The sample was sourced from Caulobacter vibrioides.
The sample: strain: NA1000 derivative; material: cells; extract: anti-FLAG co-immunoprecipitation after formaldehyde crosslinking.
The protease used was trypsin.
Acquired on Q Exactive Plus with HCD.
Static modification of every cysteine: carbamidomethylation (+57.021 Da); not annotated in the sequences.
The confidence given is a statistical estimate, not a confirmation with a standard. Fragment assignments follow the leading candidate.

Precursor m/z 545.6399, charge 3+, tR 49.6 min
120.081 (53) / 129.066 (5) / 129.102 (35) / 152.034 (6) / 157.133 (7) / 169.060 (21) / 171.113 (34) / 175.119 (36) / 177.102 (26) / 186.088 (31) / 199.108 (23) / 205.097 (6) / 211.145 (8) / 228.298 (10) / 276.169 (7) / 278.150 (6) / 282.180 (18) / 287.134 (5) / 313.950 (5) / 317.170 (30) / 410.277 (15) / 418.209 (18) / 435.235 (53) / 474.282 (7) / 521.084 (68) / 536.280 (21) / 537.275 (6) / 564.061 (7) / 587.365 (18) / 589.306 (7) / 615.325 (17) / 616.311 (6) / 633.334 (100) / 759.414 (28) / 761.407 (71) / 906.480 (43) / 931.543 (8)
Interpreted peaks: 175.119 is y1 +R; 435.235 is y3 +PY; 536.280 is y4 +T; 633.334 is y5 +P; 317.170 is y5++; 761.407 is y7 +GA; 205.097 is b2 +GF; 931.543 is b9; 418.209 is y3-NH3; 615.325 is y5-H2O; 616.311 is y5-NH3; 177.102 is a2; 129.066 is internal GA; 171.113 is internal IG; 199.108 is internal PT; 211.145 is internal PL; 276.169 is internal FK; 282.180 is internal PLA; 410.277 is internal KPLA; 120.081 is immonium F
Possible peptides:
#1 GFFKPLAIGAPTPYR: 99%
Monoisotopic mass: 1633.8980 Da | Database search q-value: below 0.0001 | Protein: Citrate lyase beta subunit (CCNA_03094, A0A0H3CAR4) | Location: 9-23 | Order not fixed by the main ion series: G1-F2, F3-I8, P13-Y14